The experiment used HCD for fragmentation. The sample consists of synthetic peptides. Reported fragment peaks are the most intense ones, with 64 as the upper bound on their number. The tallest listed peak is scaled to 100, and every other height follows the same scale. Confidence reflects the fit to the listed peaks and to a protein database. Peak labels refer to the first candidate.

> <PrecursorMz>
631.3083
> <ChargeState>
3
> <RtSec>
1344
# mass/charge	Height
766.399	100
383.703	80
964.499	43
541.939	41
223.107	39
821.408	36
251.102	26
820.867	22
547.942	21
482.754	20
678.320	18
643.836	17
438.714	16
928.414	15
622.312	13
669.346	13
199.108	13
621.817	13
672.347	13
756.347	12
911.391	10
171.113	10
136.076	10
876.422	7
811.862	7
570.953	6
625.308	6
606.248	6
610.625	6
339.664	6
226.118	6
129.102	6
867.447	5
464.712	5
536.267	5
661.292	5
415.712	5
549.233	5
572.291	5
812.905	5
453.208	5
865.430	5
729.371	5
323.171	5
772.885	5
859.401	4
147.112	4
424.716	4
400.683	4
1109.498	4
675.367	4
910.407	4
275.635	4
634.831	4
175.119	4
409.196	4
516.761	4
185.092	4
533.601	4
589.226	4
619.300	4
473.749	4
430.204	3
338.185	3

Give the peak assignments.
[(175.119, "y1 +R"), (338.185, "y2 +Y"), (572.291, "y4 +PH"), (669.346, "y5 +P"), (766.399, "y6 +P"), (383.703, "y6 2+"), (867.447, "y7 +T"), (964.499, "y8 +P"), (482.754, "y8 2+"), (643.836, "y11 2+ +PPQ"), (672.347, "y12 2+ +G"), (729.371, "y13 2+ +N"), (772.885, "y14 2+ +S"), (821.408, "y15 2+ +P"), (547.942, "y15 3+"), (251.102, "b2 +YS"), (549.233, "b5 +PSN"), (606.248, "b6 +G"), (928.414, "b9 +PPQ"), (859.401, "b16 2+"), (473.749, "y8-H2O 2+"), (634.831, "y11-H2O 2+"), (589.226, "b6-NH3"), (910.407, "b9-H2O"), (911.391, "b9-NH3"), (1109.498, "b11-NH3"), (223.107, "a2"), (625.308, "p-H2O 3+"), (171.113, "internal-PT-CO"), (185.092, "internal-SP"), (199.108, "internal-PT"), (226.118, "internal-PQ"), (323.171, "internal-PPQ"), (453.208, "internal-PSNGP"), (136.076, "Imm-Y")]

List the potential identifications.
YSPSNGPPQPTPPPHYR
Certainty: 99%